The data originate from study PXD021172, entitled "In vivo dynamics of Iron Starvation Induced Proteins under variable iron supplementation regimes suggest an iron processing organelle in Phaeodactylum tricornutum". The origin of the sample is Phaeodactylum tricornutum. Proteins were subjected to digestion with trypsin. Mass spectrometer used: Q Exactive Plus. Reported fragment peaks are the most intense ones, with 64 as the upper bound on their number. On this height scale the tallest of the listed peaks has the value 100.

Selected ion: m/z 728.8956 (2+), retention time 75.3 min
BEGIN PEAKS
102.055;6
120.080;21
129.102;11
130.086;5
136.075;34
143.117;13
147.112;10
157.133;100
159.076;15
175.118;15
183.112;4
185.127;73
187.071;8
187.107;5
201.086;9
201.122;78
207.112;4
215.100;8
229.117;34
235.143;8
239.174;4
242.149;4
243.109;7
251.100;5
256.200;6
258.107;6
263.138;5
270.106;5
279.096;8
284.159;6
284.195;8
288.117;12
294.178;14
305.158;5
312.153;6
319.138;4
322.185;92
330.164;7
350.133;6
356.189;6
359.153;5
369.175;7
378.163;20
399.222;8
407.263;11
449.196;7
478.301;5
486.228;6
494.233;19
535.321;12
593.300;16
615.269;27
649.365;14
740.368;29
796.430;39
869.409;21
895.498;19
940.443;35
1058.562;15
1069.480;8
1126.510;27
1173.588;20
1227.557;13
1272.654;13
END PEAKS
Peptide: AIVDYVFNGALFK
Probability: 0.99
Modifications: none; Chemical formula: C71H105N15O18; Error: +0.3 ppm; Matched intensity: 45%; Residues the ladder does not order: A1-I2
Fragment assignments: 157.133 [a_2]; 185.127 [b_2]; 796.430 [y_7]; 136.075 [Y immonium]; 120.080 [F immonium]; 378.163 [int VDY]; 1173.588 [y_10]; 895.498 [y_8]; 1058.562 [y_9]; 294.178 [y_2]; 649.365 [y_6]; 1272.654 [y_11]; 535.321 [y_5]; 129.102 [y_1-H2O]; 407.263 [y_3]; 147.112 [y_1]; 399.222 [b_4]; 284.195 [b_3]; 243.109 [int NGA]; 256.200 [a_3]; 356.189 [int NGAL]; 478.301 [y_4]; 130.086 [y_1-NH3]; 242.149 [int GAL]; 319.138 [int FNG]